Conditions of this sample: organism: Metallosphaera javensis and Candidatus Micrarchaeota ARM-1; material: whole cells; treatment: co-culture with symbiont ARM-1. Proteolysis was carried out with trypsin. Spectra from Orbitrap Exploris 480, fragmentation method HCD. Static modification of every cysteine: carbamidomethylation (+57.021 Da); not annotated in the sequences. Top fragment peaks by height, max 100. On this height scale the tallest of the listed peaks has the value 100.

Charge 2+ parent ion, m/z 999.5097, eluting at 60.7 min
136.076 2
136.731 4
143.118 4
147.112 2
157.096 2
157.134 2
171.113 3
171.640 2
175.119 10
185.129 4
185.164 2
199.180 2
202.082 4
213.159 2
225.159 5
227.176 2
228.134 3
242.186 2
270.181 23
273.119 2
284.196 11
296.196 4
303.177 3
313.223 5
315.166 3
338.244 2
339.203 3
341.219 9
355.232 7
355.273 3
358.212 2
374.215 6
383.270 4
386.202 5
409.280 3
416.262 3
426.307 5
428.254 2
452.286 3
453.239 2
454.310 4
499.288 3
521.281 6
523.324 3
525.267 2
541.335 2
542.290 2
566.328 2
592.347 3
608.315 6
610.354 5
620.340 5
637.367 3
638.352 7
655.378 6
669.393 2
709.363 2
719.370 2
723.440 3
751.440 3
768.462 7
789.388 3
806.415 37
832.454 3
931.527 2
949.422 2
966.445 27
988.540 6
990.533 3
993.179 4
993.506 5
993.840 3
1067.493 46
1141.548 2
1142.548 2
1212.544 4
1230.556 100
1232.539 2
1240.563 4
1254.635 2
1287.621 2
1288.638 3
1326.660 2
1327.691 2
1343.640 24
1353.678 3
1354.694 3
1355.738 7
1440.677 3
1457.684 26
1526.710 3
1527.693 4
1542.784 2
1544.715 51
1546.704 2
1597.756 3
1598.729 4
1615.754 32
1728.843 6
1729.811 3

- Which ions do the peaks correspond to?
  175.119 y(1) +R; 303.177 y(2) +Q; 374.215 y(3) +A; 521.281 y(4) +F; 608.315 y(5) +S; 709.363 y(6) +T; 806.415 y(7) +P; 966.445 y(8) +C; 1067.493 y(9) +T; 1230.556 y(10) +Y; 1343.640 y(11) +I; 1457.684 y(12) +N; 1544.715 y(13) +S; 1615.754 y(14) +A; 1728.843 y(15) +L; 157.096 b(2) +VG; 270.181 b(3) +I; 383.270 b(4) +L; 541.335 b(6) +AS; 655.378 b(7) +N; 768.462 b(8) +I; 931.527 b(9) +Y; 789.388 y(7)-NH3; 949.422 y(8)-NH3; 1212.544 y(10)-H2O; 1526.710 y(13)-H2O; 1527.693 y(13)-NH3; 1597.756 y(14)-H2O; 1598.729 y(14)-NH3; 523.324 b(6)-H2O; 637.367 b(7)-H2O; 638.352 b(7)-NH3; 751.440 b(8)-NH3; 242.186 a(3); 355.273 a(4); 143.118 int GI-CO; 157.134 int LA-CO; 171.113 int GI; 185.129 int LA; 199.180 int IL-CO; 202.082 int SN; 227.176 int IL; 228.134 int NI; 273.119 int ASN; 284.196 int GIL; 315.166 int SNI; 355.232 int GILA; 386.202 int LASN; 136.076 immonium Y

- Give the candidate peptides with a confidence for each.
    VGILASNIYTCPTSFAQR: 0.99